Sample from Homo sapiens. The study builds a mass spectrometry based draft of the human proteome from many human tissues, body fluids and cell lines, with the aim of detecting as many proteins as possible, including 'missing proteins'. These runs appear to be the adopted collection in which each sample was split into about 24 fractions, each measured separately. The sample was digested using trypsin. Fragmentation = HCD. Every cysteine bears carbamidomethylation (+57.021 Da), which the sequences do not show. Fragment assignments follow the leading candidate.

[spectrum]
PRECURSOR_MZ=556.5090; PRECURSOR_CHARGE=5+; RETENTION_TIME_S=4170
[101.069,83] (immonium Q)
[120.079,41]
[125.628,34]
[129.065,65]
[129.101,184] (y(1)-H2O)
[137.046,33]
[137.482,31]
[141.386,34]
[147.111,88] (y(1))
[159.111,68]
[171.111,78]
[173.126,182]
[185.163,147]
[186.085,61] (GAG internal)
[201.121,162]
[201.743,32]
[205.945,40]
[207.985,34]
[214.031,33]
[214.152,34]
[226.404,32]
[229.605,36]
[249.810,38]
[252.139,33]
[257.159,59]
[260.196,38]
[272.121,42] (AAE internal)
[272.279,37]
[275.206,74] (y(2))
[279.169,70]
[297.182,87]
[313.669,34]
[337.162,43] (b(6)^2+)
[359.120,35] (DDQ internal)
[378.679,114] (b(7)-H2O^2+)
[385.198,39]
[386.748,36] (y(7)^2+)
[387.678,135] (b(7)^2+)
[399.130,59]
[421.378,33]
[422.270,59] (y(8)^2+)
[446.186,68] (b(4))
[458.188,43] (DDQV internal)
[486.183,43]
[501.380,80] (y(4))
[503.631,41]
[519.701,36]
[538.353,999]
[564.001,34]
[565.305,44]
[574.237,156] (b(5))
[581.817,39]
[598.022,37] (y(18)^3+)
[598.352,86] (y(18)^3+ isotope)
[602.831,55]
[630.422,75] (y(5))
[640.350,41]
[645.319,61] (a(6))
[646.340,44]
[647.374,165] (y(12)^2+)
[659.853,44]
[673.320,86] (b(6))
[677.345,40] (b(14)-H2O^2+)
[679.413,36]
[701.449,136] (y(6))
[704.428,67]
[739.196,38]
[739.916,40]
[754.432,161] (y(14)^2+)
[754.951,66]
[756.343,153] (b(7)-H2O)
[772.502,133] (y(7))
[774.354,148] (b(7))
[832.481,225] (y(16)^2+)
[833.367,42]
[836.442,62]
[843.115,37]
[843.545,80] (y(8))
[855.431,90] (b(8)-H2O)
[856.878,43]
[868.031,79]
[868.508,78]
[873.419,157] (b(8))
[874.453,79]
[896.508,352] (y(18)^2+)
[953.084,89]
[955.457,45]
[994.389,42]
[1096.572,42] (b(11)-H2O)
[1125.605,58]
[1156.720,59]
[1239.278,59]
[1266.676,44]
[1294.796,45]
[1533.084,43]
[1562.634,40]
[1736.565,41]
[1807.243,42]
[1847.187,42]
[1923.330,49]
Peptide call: SKDDQVTVIGAGVTLHEALAAAELLKK via the M+1 peak (confidence 0.90)
Molecular formula: C122H209N33O40 | Explained intensity: 44% | Protein: Transketolase (TKT, P29401)